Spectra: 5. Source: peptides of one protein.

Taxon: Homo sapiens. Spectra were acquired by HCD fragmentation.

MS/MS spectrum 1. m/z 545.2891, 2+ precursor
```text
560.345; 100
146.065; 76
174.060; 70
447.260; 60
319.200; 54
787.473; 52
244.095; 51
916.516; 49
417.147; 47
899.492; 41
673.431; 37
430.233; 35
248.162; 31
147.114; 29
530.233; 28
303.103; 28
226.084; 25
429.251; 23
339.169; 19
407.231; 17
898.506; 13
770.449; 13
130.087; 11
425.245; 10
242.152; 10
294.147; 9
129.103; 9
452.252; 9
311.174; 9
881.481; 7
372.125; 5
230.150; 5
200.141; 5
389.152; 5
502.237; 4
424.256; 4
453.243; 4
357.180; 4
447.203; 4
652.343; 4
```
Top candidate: (ac)-MENLLQATK - firm
What each peak is: 147.114 y1; 248.162 y2; 319.200 y3; 447.260 y4; 560.345 y5; 673.431 y6; 787.473 y7; 916.516 y8; 174.060 b1; 303.103 b2; 417.147 b3; 530.233 b4; 129.103 y1-H2O; 130.087 y1-NH3; 230.150 y2-H2O; 429.251 y4-H2O; 430.233 y4-NH3; 770.449 y7-NH3; 898.506 y8-H2O; 899.492 y8-NH3; 146.065 a1; 389.152 a3; 502.237 a4; 226.084 int EN-H2O; 242.152 int LQ; 244.095 int EN; 339.169 int ENL-H2O; 357.180 int ENL

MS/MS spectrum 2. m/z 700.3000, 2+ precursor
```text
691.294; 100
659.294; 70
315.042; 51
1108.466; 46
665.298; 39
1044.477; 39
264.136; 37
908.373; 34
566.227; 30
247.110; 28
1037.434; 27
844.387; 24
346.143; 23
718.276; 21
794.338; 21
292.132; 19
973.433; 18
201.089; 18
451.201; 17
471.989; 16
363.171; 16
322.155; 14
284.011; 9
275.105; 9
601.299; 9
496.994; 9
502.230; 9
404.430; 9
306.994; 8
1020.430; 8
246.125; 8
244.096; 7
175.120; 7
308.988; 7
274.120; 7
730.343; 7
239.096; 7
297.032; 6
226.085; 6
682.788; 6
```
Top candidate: QYAENEVDEM(ox)R - firm
What each peak is: 175.120 y1; 322.155 y2; 451.201 y3; 566.227 y4; 665.298 y5; 794.338 y6; 908.373 y7; 1037.434 y8; 1108.466 y9; 292.132 b2; 363.171 b3; 502.230 y4-CH4SO; 601.299 y5-CH4SO; 730.343 y6-CH4SO; 844.387 y7-CH4SO; 973.433 y8-CH4SO; 274.120 b2-H2O; 275.105 b2-NH3; 346.143 b3-NH3; 718.276 b6-NH3; 264.136 a2; 691.294 precursor-H2O++; 201.089 int AE; 226.085 int EN-H2O; 244.096 int EN

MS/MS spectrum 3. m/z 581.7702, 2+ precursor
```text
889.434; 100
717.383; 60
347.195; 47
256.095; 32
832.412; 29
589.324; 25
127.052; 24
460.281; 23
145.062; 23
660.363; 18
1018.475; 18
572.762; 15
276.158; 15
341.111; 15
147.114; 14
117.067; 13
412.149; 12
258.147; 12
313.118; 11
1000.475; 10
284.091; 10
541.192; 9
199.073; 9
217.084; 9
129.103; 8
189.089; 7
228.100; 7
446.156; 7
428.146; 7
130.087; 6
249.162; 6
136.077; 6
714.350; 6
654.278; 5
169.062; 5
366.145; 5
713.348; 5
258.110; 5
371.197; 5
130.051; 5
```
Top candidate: GSEGDGAEIAEK - firm
What each peak is: 147.114 y1; 276.158 y2; 347.195 y3; 460.281 y4; 589.324 y5; 660.363 y6; 717.383 y7; 832.412 y8; 889.434 y9; 1018.475 y10; 145.062 b2; 446.156 b5; 129.103 y1-H2O; 130.087 y1-NH3; 258.147 y2-H2O; 1000.475 y10-H2O; 127.052 b2-H2O; 256.095 b3-H2O; 313.118 b4-H2O; 428.146 b5-H2O; 117.067 a2; 572.762 precursor-H2O++; 189.089 int SE-CO; 199.073 int SE-H2O; 217.084 int SE; 258.110 int GAE; 371.197 int GAEI

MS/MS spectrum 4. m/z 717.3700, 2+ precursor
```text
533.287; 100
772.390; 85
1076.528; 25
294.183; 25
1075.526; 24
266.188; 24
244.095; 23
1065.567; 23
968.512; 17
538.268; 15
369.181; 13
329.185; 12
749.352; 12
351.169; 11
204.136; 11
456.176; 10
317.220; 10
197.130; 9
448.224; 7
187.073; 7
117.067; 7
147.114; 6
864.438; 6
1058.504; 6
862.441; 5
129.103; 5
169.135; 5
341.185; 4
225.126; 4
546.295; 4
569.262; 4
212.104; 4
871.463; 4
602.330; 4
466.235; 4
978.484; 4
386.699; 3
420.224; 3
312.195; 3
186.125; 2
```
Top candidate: (pyro)-QIGSPPVPENDIGK - firm
What each peak is: 147.114 y1; 204.136 y2; 317.220 y3; 546.295 y5; 772.390 y7; 386.699 y7++; 871.463 y8; 968.512 y9; 1065.567 y10; 533.287 y10++; 225.126 b2; 369.181 b4; 466.235 b5; 129.103 y1-H2O; 186.125 y2-H2O; 351.169 b4-H2O; 448.224 b5-H2O; 197.130 a2; 341.185 a4; 244.095 int EN; 294.183 int PPV; 456.176 int PEND; 569.262 int PENDI

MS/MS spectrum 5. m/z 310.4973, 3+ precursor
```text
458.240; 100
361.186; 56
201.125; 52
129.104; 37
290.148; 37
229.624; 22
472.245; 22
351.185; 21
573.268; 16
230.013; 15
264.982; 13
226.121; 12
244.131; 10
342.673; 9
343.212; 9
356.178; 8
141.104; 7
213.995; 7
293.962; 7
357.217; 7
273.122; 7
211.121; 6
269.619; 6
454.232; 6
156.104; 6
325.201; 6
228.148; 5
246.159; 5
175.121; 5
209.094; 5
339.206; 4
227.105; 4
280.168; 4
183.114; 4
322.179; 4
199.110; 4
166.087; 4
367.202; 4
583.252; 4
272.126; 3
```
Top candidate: DIKDPARD - firm
What each peak is: 290.148 y2; 361.186 y3; 458.240 y4; 229.624 y4++; 573.268 y5; 351.185 y6++; 357.217 b3; 472.245 b4; 273.122 y2-NH3; 342.673 y6-NH3++; 339.206 b3-H2O; 454.232 b4-H2O; 201.125 a2; 228.148 int AR; 244.131 int KD; 325.201 int PAR

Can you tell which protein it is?
Cytoplasmic dynein 2 light intermediate chain 1 (DYNC2LI1, Q8TCX1).

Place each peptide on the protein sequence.
GSEGDGAEIAEK (21-32), MENLLQATK (127-135), QIGSPPVPENDIGK (266-279), DIKDPARD (307-314), QYAENEVDEMR (316-326).

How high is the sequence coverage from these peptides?
The coverage comes to 54 of 351 residues, or 15%.